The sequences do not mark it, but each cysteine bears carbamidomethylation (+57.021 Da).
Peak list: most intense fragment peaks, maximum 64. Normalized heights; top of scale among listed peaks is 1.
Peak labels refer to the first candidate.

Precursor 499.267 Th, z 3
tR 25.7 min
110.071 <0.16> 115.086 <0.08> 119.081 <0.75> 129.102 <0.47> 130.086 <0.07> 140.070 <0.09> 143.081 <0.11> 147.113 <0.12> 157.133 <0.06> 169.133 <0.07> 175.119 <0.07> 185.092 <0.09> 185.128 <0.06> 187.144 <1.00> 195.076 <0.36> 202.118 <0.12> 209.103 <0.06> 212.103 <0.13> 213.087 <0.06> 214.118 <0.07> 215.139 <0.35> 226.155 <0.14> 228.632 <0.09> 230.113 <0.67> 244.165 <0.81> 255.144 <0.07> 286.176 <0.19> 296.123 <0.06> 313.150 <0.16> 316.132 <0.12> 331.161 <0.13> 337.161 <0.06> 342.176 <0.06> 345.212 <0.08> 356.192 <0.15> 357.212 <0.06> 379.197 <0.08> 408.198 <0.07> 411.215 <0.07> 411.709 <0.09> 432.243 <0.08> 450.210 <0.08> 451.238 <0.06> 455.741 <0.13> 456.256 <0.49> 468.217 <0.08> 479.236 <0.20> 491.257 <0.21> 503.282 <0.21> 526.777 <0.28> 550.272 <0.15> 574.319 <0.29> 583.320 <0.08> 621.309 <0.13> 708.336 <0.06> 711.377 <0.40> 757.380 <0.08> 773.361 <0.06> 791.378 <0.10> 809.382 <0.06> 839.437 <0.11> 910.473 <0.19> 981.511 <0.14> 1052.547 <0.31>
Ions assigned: 110.071: immonium H | 115.086: internal AA-CO | 129.102: y1-H2O | 130.086: y1-NH3 | 143.081: internal AA | 147.113: y1 | 157.133: internal IA-CO | 185.128: internal IA | 187.144: internal TI-CO | 202.118: a2 | 209.103: internal HA | 212.103: b2-H2O | 213.087: b2-NH3 | 214.118: internal AAA | 215.139: internal TI | 226.155: y2-H2O | 230.113: b2 | 244.165: y2 | 286.176: internal TIA | 313.150: b3-H2O | 331.161: b3 | 337.161: internal AQH | 342.176: internal AAAQ | 345.212: y3 | 356.192: y7²⁺ | 357.212: internal TIAA | 408.198: internal AAQH | 411.215: y8-H2O²⁺ | 411.709: y8-NH3²⁺ | 432.243: y4 | 455.741: y9²⁺ | 491.257: y10²⁺ | 503.282: y5 | 526.777: y11²⁺ | 574.319: y6 | 583.320: y12²⁺ | 711.377: y7 | 839.437: y8 | 910.473: y9 | 981.511: y10 | 1052.547: y11
Peptide call: TQTIAAAQHAASTPK [confident]
PTMs: none
Calculated mass: 1494.7791 Da
Matched intensity: 70%
Bonds covered: 13 of 14
Source protein: Talin-1 (TLN1, Q9Y490)
Position in protein: 929-943
Taxon: Homo sapiens
Measured neutral mass: 1494.779 Da
Order not fixed by the main ion series: T1-Q2

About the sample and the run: The analysed material came from Homo sapiens. Sample conditions: clinical group: histologically normal; time: adult; material: B cells; extract: basic reversed-phase peptide fractionation; method: basic reversed-phase fractionation, LTQ Orbitrap Elite; fraction: 22. Fragmentation was carried out by HCD.